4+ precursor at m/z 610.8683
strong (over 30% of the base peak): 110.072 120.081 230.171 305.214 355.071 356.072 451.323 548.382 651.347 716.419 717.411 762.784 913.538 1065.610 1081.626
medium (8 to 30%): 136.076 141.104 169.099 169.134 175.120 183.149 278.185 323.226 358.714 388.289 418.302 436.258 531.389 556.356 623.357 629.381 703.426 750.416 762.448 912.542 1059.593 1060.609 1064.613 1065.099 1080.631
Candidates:
  (+304.21)-K(+304.21)MEIFAFFNRPK(+304.21) (0.90)
Molecular formula: C97[13C]21H185N21[15N]6O25S; Calculated monoisotopic mass: 2439.4282 Da; Precursor error: +6.5 ppm; Cleavages seen: 3 of 11; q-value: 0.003; Source protein: Raftlin (Rftn1, Q6A0D4); Residues: 278-289; Measured neutral mass: 2439.444 Da; Residues whose order the peaks leave open: K1-F5, A6-R10
Peak identities:
120.081 imm. F
305.214 whole tag
451.323 y1
548.382 y2
629.381 b5(2+)

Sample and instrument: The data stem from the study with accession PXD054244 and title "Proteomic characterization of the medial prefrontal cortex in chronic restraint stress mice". Derived from Mus musculus. Sample conditions: material: medial prefrontal cortex. enzyme=trypsin. Instrument used: Orbitrap Fusion Lumos.